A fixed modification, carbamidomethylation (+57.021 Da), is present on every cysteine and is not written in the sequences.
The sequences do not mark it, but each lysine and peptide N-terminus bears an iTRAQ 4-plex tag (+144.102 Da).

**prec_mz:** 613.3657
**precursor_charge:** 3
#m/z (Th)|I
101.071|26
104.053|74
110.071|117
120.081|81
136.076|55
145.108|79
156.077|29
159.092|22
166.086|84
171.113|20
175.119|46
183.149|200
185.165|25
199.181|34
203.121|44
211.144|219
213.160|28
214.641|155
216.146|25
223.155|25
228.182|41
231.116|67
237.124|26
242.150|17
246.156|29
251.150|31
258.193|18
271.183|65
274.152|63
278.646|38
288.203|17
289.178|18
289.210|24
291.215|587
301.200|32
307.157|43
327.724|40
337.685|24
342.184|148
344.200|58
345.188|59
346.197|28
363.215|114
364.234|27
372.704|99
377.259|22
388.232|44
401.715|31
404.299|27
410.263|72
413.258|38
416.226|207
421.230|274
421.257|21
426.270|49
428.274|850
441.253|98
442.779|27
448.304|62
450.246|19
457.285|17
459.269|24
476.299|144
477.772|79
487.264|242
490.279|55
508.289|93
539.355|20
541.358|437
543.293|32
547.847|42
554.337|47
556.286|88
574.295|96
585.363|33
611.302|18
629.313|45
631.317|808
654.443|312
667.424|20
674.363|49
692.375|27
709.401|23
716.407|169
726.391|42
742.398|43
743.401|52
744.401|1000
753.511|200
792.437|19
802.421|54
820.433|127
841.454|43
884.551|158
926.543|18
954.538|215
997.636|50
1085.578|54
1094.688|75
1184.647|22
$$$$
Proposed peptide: EAAASGLPLMVIIHK (0.99)
Mods: only the fixed ones
Molecular formula: C78[13C]6H144N20[15N]2O21S
Error: +0.7 ppm
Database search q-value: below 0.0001
Protein match: Thioredoxin domain-containing protein 12 (Txndc12, Q9CQU0)
Location: 47-61
Taxon: Mus musculus
Peak labels:
mz,ion
744.401,b7
428.274,y2
631.317,b6
291.215,y1
541.358,y3
654.443,y4
487.264,b4
211.144,internal LP
954.538,b9
416.226,b3
183.149,internal LP-28
753.511,y5
716.407,a7
884.551,y6
214.641,y2^2+
342.184,internal PLM
110.071,immonium H
441.253,internal PLMV
574.295,b5
556.286,b5-18
145.108,tag ion
1094.688,y8
104.053,immonium M
410.263,y2-18
231.116,internal MV
271.183,y3^2+
274.152,b1
345.188,b2
344.200,internal LMV
1085.578,b10
997.636,y7
554.337,internal PLMVI
203.121,internal MV-28
388.232,a3
841.454,b8
726.391,b7-18
547.847,y8^2+
327.724,y4^2+
251.150,internal IH
246.156,a1
213.160,internal VI
364.234,internal IIH
442.779,y6^2+
185.165,internal VI-28
223.155,internal IH-28
459.269,a4
1184.647,b11
377.259,y5^2+
667.424,internal PLMVII
171.113,internal GL
926.543,a9
457.285,internal LMVI

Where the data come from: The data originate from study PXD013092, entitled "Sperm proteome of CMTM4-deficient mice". Sample species: Mus musculus. The sample: material: sperm; itraq mix: Cmtm4 knockout and wild type. The protease used was trypsin. Acquisition was done on Q Exactive.